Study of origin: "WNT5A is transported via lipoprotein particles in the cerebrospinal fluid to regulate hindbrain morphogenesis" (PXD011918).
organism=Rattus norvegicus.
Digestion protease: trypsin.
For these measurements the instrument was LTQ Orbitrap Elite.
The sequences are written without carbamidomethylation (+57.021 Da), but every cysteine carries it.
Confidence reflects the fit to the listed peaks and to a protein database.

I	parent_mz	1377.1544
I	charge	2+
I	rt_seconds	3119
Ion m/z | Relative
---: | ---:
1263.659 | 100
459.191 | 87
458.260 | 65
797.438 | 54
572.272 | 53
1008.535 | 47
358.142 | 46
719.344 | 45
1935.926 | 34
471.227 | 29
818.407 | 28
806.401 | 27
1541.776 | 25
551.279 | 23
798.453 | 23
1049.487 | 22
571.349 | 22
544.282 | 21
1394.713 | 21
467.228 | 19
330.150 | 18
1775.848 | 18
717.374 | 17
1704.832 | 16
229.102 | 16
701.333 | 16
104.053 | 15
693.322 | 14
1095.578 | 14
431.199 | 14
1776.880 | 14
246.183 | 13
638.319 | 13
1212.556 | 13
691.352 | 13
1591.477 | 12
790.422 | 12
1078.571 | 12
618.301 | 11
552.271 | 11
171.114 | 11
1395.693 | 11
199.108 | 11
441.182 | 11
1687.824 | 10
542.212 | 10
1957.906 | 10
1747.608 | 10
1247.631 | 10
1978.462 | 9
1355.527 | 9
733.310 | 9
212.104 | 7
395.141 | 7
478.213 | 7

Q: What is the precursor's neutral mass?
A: With 1.00728 as the proton mass, (m/z − 1.00728) × 2 = 2752.294 Da.

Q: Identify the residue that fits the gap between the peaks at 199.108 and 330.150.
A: A difference of 131.042 is observed; it matches methionine (M), residue mass 131.040.

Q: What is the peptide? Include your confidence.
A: TPMEIFVCAYFMPASPNPELPDVK (confident, 99%)

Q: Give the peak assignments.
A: 1263.66: y12 | 459.19: b4 | 458.26: y4 | 797.44: y7 | 572.27: b5 | 1008.54: y9 | 358.14: internal PME | 719.34: b6 | 1935.93: y17 | 471.23: internal PMEI | 818.41: b7 | 1541.78: y14 | 1049.49: b9 | 571.35: y5 | 544.28: a5 | 1394.71: y13 | 467.23: internal PASPN | 330.15: b3 | 1775.85: y16 | 1704.83: y15 | 229.10: internal PM | 701.33: b6-H2O | 104.05: immonium M | 1095.58: y10 | 431.20: a4 | 246.18: y2 | 1212.56: b10 | 691.35: a6 | 790.42: a7 | 618.30: internal PMEIF | 552.27: internal PELPD | 171.11: a2 | 199.11: b2 | 441.18: b4-H2O | 1687.82: y15-NH3 | 542.21: internal CAYF | 212.10: internal PN | 395.14: internal CAY | 478.21: internal FVCA